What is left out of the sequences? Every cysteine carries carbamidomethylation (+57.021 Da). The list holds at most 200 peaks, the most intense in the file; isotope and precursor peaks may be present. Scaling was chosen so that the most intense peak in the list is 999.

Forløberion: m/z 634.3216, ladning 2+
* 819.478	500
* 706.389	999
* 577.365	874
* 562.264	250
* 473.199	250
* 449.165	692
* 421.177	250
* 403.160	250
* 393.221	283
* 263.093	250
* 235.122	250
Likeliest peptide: ADDFIEALFAR, 0.90
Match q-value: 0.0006
Organism: Escherichia coli
Precursor neutral mass: 1266.629 Da
Explained peaks:
y6	706.389
b4	449.165
y7	819.478
y3	393.221

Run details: Species of origin: Escherichia coli. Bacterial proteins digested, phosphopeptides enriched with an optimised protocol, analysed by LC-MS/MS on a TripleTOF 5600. Experimental condition: extract: phosphopeptide enrichment. The protein sample was treated with trypsin for digestion. The measurements were made on TripleTOF 5600.